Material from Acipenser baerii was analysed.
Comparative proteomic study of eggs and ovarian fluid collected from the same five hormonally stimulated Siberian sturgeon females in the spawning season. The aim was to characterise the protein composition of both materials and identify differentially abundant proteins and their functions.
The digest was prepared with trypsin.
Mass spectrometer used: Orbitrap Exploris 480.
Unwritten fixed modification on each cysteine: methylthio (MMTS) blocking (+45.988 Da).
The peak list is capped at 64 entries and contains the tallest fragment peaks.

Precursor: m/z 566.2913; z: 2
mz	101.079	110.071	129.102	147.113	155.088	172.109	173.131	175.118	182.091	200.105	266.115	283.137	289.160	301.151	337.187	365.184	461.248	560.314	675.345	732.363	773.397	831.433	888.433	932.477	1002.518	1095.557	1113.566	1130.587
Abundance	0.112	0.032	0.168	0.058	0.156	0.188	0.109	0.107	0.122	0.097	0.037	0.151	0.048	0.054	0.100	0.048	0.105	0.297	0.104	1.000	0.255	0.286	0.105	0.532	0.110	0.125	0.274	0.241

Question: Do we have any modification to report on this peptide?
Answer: None.

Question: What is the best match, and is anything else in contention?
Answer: QATVGDVNTAR
Est. probability: 0.99

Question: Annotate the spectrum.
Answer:
| m/z | ion |
|---|---|
| 175.12 | y1 |
| 461.25 | y4 |
| 560.31 | y5 |
| 675.35 | y6 |
| 732.36 | y7 |
| 831.43 | y8 |
| 932.48 | y9 |
| 200.11 | b2 |
| 301.15 | b3 |
| 182.09 | b2-H2O |
| 283.14 | b3-H2O |
| 172.11 | a2 |

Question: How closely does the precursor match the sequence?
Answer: With a calculated m/z of 566.2913, the error comes to 0.0 ppm.

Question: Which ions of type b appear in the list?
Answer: b2 and b3.

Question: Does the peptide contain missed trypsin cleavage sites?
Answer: No.